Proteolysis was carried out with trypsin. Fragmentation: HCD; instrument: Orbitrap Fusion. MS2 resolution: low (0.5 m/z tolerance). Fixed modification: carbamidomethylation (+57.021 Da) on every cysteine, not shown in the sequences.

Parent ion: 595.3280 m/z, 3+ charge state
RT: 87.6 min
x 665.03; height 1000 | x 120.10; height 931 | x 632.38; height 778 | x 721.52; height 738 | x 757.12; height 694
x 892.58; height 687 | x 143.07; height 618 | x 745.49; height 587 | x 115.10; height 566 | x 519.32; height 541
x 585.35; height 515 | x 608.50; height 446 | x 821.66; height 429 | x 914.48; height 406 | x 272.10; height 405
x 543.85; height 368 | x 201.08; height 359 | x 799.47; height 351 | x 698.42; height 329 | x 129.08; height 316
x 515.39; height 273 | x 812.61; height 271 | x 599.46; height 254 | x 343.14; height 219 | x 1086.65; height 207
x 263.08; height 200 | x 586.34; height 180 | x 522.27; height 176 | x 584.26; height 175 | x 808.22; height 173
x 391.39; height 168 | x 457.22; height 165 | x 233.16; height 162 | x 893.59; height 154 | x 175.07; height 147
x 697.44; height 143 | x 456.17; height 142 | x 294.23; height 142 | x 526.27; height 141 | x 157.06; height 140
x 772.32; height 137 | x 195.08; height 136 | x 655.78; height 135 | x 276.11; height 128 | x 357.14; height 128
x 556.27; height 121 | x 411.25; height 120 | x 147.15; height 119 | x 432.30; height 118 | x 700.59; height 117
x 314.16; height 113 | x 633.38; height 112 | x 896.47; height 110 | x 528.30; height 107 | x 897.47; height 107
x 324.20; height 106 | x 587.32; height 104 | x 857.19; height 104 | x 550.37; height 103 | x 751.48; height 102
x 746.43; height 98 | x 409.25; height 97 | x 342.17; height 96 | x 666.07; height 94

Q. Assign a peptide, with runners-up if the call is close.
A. AAEALLEGHFILSSGLR
ID confidence: 99%
Other candidates: none in contention

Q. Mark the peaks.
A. 175.07 (y1) | 432.30 (y4) | 519.32 (y5) | 632.38 (y6) | 745.49 (y7) | 892.58 (y8) | 515.39 (y9++) | 1086.65 (y10) | 543.85 (y10++) | 608.50 (y11++) | 665.03 (y12++) | 721.52 (y13++) | 757.12 (y14++) | 821.66 (y15++) | 857.19 (y16++) | 143.07 (b2) | 272.10 (b3) | 343.14 (b4) | 456.17 (b5) | 698.42 (b7) | 599.46 (y11-H2O++) | 812.61 (y15-H2O++) | 115.10 (a2) | 120.10 (immonium F) | 746.43 (y7 isotope) | 893.59 (y8 isotope)

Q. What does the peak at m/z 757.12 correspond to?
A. m/z 757.12 is due to y14++, that is, the last 14 residues (ALLEGHFILSSGLR), charge 2+.